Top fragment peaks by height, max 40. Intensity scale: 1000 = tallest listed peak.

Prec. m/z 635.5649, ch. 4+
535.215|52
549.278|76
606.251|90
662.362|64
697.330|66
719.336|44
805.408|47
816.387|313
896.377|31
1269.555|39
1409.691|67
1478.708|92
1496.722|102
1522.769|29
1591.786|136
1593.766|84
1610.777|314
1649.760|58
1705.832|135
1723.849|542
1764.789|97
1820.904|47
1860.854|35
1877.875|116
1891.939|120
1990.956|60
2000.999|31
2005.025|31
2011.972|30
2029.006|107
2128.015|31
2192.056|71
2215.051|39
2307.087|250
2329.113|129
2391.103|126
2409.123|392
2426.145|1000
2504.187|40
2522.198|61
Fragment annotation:
2426.145 → y21
1723.849 → b15
2409.123 → y21-17
816.387 → y7
1591.786 → b14-18
1705.832 → b15-18
1877.875 → y16
1764.789 → y15
606.251 → y5
549.278 → b5
697.330 → internal-PLAHYD
662.362 → b6
1990.956 → y17
1649.760 → y14
535.215 → y4
1820.904 → b16
805.408 → b14^2
719.336 → y6
2215.051 → y19
1860.854 → y16-17
2128.015 → y18
2005.025 → b18
1522.769 → b13
Peptide matches: {"IPNSHILDQYRNASNPLAHYDT": 0.99}
PTMs: none
Chemical formula: C111H167N33O36
Calculated mass: 2538.2251 Da
Error: +2.1 ppm
Explained intensity: 67%
Protein: Cystathionine beta-synthase (CBS, P35520)
Position in protein: 214-235
Organism: Homo sapiens
Neutral mass: 2538.230 Da
Order not shown by the fragments: P2-N3, Q9-A13, H19-T22

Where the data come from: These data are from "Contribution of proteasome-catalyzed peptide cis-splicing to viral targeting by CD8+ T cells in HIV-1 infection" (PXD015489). The sample was taken from Homo sapiens. The peptides under study were measured in the absence of a protease digestion step. Data were collected on Orbitrap Fusion Lumos.